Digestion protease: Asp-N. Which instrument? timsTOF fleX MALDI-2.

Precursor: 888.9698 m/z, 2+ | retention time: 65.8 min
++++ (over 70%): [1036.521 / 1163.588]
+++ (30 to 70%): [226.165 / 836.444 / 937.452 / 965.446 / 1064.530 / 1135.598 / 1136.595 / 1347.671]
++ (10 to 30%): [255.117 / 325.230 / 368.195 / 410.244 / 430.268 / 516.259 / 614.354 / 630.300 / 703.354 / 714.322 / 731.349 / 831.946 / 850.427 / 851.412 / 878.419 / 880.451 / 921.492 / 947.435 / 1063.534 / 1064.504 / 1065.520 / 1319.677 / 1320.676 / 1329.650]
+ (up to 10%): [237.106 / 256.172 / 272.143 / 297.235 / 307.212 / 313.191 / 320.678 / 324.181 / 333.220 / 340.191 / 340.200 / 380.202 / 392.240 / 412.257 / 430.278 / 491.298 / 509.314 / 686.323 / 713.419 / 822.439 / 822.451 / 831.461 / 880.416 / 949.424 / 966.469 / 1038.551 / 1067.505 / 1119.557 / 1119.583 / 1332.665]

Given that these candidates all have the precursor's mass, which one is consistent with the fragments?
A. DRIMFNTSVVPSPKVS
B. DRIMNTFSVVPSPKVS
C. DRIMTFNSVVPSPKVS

B, which is DRIMNTFSVVPSPKVS. Matches (b and y ions) = 11 for A, 13 for B and 11 for C.

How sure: secure, 99%
Peak labels:
430.268: y4
614.354: y6
713.419: y7
831.461: y15^2
516.259: b4
630.300: b5
731.349: b6
878.419: b7
965.446: b8
1064.530: b9
1163.588: b10
1347.671: b12
836.444: b15^2
412.257: y4-H2O
822.451: y15-H2O^2
368.195: b3-NH3
714.322: b6-NH3
947.435: b8-H2O
1329.650: b12-H2O
703.354: a6
850.427: a7
937.452: a8
1036.521: a9
1135.598: a10
1319.677: a12
880.451: precursor-NH3^2
1136.595: a10+i
1320.676: a12+i